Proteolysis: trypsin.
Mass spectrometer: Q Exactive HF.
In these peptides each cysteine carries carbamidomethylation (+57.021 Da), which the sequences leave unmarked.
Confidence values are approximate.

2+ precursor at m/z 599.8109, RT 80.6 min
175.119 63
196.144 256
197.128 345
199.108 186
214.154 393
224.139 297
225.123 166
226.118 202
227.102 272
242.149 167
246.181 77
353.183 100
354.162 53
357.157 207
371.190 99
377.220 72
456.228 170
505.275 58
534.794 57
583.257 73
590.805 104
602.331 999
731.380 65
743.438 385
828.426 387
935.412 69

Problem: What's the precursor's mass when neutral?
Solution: Using (m/z − 1.00728) × 2, the mass is 1197.607 Da.

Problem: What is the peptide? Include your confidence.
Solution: QLEPEPGAMVK - 0.99

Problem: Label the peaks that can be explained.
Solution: 199.108: int(EP-CO) | 214.154: a2 | 224.139: b2-H2O | 225.123: b2-NH3 | 226.118: int(PGA) | 227.102: int(EP) | 242.149: b2 | 246.181: y2 | 353.183: b3-H2O | 354.162: b3-NH3 | 357.157: int(PGAM) | 371.190: b3 | 377.220: y3 | 456.228: int(PGAMV) | 505.275: y5 | 590.805: p-H2O^2 | 602.331: y6 | 731.380: y7 | 828.426: y8

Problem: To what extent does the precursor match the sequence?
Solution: The calculated m/z equals 599.8105; accordingly, the error equals +0.7 ppm.

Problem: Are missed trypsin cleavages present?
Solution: No missed sites.

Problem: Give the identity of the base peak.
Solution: The identity of the m/z 602.331 peak is y6: the last 6 residues (PGAMVK), charge 1+.

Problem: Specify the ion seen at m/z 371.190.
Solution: Assignment for m/z 371.190: b3, i.e. the first 3 residues (QLE), charge 1+.